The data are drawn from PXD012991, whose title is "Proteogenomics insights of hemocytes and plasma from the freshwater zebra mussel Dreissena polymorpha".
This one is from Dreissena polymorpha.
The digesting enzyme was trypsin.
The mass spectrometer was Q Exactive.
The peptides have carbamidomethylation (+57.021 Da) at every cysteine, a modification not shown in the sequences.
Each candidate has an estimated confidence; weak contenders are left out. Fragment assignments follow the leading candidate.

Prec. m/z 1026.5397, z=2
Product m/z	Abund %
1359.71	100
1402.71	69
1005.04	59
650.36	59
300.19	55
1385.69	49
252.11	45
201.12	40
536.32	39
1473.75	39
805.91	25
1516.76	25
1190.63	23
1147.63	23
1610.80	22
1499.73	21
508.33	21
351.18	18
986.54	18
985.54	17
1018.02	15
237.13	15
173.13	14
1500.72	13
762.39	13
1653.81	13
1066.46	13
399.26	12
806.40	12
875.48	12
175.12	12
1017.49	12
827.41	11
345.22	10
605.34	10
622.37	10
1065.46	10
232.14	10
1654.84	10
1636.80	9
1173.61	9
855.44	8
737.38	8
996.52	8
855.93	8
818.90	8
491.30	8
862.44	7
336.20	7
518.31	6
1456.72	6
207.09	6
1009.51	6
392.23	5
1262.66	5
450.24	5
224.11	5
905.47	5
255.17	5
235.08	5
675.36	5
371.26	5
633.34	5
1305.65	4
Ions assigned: b13-H2O = 1359.71 | y13 = 1402.71 | b6 = 650.36 | b3 = 300.19 | y13-NH3 = 1385.69 | int HN = 252.11 | b2 = 201.12 | b5 = 536.32 | y14 = 1516.76 | y11 = 1190.63 | y14-NH3 = 1499.73 | a5 = 508.33 | int VHN = 351.18 | p-NH3 2+ = 1018.02 | int VH = 237.13 | a2 = 173.13 | y7 = 762.39 | y15 = 1653.81 | b4 = 399.26 | y8 = 875.48 | y1 = 175.12 | y15 2+ = 827.41 | y3 = 345.22 | a6 = 622.37 | y2 = 232.14 | y11-NH3 = 1173.61 | y15-NH3 2+ = 818.90 | b8 = 862.44 | int VVH = 336.20 | b5-H2O = 518.31 | int VVHN = 450.24 | int HN-CO = 224.11 | y6 = 675.36 | a4 = 371.26 | b6-NH3 = 633.34 | y12 = 1305.65
Plausible peptides:
1. SIVVHNPDGSK[Carbamyl]LSCAVIGR 80%
Precursor neutral mass: 2051.065 Da